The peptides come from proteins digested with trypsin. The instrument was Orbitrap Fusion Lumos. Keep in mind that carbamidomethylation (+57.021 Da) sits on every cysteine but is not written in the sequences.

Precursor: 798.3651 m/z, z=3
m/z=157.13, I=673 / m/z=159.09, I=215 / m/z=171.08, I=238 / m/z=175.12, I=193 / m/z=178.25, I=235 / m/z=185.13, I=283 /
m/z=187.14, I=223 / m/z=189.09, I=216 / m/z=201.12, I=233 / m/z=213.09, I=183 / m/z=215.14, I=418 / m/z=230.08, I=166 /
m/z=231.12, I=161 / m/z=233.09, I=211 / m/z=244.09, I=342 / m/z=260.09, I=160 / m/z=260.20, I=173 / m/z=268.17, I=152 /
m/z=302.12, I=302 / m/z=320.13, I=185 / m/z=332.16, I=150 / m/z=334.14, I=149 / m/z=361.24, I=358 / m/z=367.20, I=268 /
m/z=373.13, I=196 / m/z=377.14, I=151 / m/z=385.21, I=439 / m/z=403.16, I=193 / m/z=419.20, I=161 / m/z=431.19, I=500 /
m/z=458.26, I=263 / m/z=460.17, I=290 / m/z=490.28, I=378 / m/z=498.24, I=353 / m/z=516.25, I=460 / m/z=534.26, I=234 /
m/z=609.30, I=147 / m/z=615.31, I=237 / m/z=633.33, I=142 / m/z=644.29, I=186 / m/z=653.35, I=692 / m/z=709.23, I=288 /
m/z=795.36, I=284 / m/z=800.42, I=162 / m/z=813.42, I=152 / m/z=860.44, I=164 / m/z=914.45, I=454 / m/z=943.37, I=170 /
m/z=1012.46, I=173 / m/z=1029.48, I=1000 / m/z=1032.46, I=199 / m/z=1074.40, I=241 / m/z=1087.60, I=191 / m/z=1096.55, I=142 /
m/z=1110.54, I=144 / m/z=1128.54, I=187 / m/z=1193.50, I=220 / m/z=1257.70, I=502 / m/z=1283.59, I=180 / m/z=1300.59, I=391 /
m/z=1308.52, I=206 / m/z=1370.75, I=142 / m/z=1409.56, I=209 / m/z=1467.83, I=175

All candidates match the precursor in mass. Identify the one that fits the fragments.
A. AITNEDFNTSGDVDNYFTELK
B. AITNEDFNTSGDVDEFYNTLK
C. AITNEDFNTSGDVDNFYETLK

Option C, AITNEDFNTSGDVDNFYETLK. Matched b and y ion counts: 9 for A, 8 for B and 11 for C.

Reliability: 0.99
Fragment matches:
157.13 a(2)
185.13 b(2)
260.09 internal-SGD
260.20 y(2)
268.17 b(3)-H2O
361.24 y(3)
377.14 internal-DFN
490.28 y(4)
644.29 b(6)
653.35 y(5)
800.42 y(6)
914.45 y(7)
1012.46 y(8)-NH3
1029.48 y(8)
1110.54 y(9)-H2O
1128.54 y(9)
1283.59 y(11)-NH3
1300.59 y(11)